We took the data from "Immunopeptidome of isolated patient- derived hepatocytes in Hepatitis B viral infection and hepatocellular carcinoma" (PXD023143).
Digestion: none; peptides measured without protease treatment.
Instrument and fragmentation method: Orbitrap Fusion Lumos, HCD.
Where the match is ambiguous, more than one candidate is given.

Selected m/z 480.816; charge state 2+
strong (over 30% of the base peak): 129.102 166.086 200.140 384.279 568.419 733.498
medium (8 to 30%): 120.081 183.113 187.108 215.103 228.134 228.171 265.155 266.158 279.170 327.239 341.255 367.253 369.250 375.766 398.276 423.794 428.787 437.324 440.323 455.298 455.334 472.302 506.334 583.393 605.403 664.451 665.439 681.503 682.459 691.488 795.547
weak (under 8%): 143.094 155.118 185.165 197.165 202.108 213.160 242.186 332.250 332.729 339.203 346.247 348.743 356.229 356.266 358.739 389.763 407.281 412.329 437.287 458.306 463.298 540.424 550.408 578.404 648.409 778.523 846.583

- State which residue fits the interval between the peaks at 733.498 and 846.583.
  Gap of 113.085 observed, consistent with residue mass 113.084 for leucine or isoleucine (L/I).

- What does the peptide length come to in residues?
  Length: 8 residues.

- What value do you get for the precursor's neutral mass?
  That works out to 959.617 Da: (m/z − 1.00728) × 2.

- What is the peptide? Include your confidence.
  NLKVKVLF
Match confidence: 99%

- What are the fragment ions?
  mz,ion
166.086,y1
279.170,y2
506.334,y4
605.403,y5
733.498,y6
367.253,y6++
846.583,y7
423.794,y7++
228.134,b2
356.229,b3
455.298,b4
583.393,b5
682.459,b6
795.547,b7
398.276,b7++
358.739,y6-NH3++
339.203,b3-NH3
437.287,b4-H2O
664.451,b6-H2O
665.439,b6-NH3
332.729,b6-H2O++
778.523,b7-NH3
389.763,b7-NH3++
200.140,a2
472.302,precursor-NH3++
185.165,VL-CO internal
213.160,VL internal
228.171,KV internal
242.186,LK internal
327.239,VKV internal
341.255,LKV internal
356.266,KVK internal
440.323,VKVL internal
455.334,KVKV internal
120.081,immonium F

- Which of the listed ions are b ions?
  b2, b3, b4, b5, b6 and b7.

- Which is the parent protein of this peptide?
  Signal transducer and activator of transcription 1-alpha/beta (STAT1, P42224), residues 357 to 364.